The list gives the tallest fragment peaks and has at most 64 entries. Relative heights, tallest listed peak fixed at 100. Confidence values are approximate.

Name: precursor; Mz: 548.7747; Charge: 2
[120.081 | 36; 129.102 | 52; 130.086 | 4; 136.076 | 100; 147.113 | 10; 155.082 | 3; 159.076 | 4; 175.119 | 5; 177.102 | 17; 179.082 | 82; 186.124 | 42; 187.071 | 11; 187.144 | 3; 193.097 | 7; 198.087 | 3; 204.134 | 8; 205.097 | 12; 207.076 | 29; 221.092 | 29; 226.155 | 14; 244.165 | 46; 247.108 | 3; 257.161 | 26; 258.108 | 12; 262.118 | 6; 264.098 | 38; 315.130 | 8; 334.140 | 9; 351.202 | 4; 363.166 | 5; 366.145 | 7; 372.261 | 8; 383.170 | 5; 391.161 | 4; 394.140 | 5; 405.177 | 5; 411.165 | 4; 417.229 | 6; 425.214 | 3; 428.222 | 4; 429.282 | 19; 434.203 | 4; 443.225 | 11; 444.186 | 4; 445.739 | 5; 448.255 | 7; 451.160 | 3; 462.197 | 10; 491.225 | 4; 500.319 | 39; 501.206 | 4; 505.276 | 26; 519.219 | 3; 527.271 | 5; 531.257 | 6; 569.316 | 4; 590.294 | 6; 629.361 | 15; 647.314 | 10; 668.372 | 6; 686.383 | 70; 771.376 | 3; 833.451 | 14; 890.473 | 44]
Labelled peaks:
147.11	y1 +K
244.17	y2 +P
372.26	y3 +K
429.28	y4 +G
500.32	y5 +A
629.36	y6 +E
686.38	y7 +G
833.45	y8 +F
417.23	y8(2+)
890.47	y9 +G
445.74	y9(2+)
207.08	b1 +(+43.01)-Y
264.10	b2 +G
411.17	b3 +F
129.10	y1-H2O
130.09	y1-NH3
226.16	y2-H2O
668.37	y7-H2O
179.08	a1
383.17	a3
159.08	int(GE-CO)
177.10	int(GF-CO)
186.12	int(GK)
187.07	int(GE)
205.10	int(GF)
257.16	int(AGK)
258.11	int(GEA)
262.12	int(GFG)
315.13	int(GEAG)
334.14	int(FGE)
391.16	int(GFGE)
405.18	int(FGEA)
120.08	imm. F
136.08	imm. Y
Sequence: (+43.01)-YGFGEAGKPK [99%]
Elemental formula: C50H73N13O15 | Precursor mass error: -0.1 ppm | Explained intensity: 80% | Protein: Peptidyl-prolyl cis-trans isomerase FKBP5 (FKBP5, Q13451) | Position in protein: 223-232

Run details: This sample is of Homo sapiens origin. Recorded for this sample: clinical group: histologically normal; time: adult; material: monocytes; extract: basic reversed-phase peptide fractionation; method: basic reversed-phase fractionation, LTQ Orbitrap Elite; fraction: 22. Enzyme used for proteolysis: trypsin. Fragmentation | HCD.